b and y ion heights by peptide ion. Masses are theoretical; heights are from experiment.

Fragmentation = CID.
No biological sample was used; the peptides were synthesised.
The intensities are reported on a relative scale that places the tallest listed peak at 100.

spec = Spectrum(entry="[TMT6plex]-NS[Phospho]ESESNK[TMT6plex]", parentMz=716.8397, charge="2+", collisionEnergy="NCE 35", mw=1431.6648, peakList=[(344.213, 13, "b(1)"), (376.276, 100, "y(1)"), (490.319, 10, "y(2)"), (511.211, 9, "b(2)"), (545.237, 9, "y(7)(2+)"), (577.351, 28, "y(3)"), (640.254, 14, "b(3)"), (706.393, 6, "y(4)"), (727.286, 1, "b(4)"), (793.425, 26, "y(5)"), (856.329, 7, "b(5)"), (922.468, 35, "y(6)"), (1057.404, 7, "b(7)"), (1089.466, 2, "y(7)")])

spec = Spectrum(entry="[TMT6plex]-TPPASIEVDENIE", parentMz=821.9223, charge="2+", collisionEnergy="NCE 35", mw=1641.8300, peakList=[(331.218, 56, "b(1)"), (596.361, 22, "b(4)"), (619.257, 33, "y(5)"), (683.393, 44, "b(5)"), (718.325, 22, "y(6)"), (796.477, 78, "b(6)"), (847.368, 33, "y(7)"), (925.519, 44, "b(7)"), (1024.588, 100, "b(8)"), (1139.615, 22, "b(9)"), (1268.657, 33, "b(10)"), (1312.627, 67, "y(12)"), (1382.700, 22, "b(11)")])

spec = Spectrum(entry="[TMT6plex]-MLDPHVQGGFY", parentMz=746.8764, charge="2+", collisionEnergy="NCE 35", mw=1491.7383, peakList=[(412.220, 2, "b(5)(2+)"), (461.755, 4, "b(6)(2+)"), (474.295, 2, "b(2)"), (525.784, 5, "b(7)(2+)"), (554.295, 3, "b(8)(2+)"), (571.251, 5, "y(5)"), (582.805, 5, "b(9)(2+)"), (589.322, 100, "b(3)"), (656.339, 25, "b(10)(2+)"), (670.320, 2, "y(6)"), (686.374, 2, "b(4)"), (823.433, 5, "b(5)"), (904.431, 70, "y(8)"), (922.502, 11, "b(6)")])